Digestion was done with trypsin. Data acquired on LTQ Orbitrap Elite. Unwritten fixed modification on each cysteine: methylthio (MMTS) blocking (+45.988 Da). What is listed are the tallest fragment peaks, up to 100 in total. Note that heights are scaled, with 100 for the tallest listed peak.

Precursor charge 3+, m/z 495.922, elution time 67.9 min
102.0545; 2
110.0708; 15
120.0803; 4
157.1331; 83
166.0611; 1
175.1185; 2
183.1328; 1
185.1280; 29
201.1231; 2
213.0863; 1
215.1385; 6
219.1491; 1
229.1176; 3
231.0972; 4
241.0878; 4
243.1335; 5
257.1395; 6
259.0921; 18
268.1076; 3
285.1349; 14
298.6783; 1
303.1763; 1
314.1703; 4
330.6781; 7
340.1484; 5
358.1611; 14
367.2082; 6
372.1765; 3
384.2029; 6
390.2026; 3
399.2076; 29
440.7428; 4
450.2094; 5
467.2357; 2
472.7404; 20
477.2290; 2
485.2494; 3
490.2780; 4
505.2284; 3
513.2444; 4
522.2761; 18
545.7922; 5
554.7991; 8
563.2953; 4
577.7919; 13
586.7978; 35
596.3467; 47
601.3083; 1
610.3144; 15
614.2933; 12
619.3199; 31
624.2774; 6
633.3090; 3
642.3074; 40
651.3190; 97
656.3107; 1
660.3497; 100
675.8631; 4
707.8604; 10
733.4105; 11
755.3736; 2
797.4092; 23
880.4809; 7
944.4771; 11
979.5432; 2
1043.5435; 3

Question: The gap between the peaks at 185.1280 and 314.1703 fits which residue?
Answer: Difference 129.0423, in line with glutamate (E) (residue mass 129.0426).

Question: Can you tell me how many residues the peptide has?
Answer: Its length is 12 residues.

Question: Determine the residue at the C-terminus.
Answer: Arginine (R).

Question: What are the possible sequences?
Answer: ALEEVFHPIM[+15.9949]QR
Confidence: confident, 99%

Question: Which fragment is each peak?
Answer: 102.05 is E immonium | 110.07 is H immonium | 120.08 is F immonium | 157.13 is a2 | 175.12 is y1 | 185.13 is b2 | 201.12 is internal EV-CO | 215.14 is internal LE-CO | 229.12 is internal EV | 231.10 is internal EE-CO | 243.13 is internal LE | 257.14 is internal FH-CO | 259.09 is internal EE | 285.13 is internal FH | 298.68 is y5-CH4SO++ | 303.18 is y2 | 314.17 is b3 | 330.68 is y5++ | 340.15 is internal EEV-H2O | 358.16 is internal EEV | 367.21 is y6-CH4SO++ | 372.18 is internal LEE | 384.20 is internal VFH | 399.21 is y6++ | 440.74 is y7-CH4SO++ | 450.21 is y3 | 472.74 is y7++ | 490.28 is y8-CH4SO++ | 505.23 is internal EEVF | 513.24 is internal EVFH | 522.28 is y8++ | 554.80 is y9-CH4SO++ | 563.30 is y4 | 577.79 is y9-H2O++ | 586.80 is y9++ | 596.35 is y5-CH4SO | 619.32 is y10-CH4SO++ | 642.31 is y10-H2O++ | 651.32 is y10++ | 660.35 is y5 | 675.86 is y11-CH4SO++ | 707.86 is y11++ | 733.41 is y6-CH4SO | 797.41 is y6 | 880.48 is y7-CH4SO | 944.48 is y7 | 979.54 is y8-CH4SO | 1043.54 is y8

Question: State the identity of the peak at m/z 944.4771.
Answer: You are looking at y7 at m/z 944.4771, which corresponds to the last 7 residues (FHPIMQR), charge 1+.

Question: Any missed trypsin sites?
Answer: Zero.

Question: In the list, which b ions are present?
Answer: b2 and b3.

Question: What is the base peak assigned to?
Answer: The ion at m/z 660.3497 is y5, corresponding to the last 5 residues (PIMQR), charge 1+.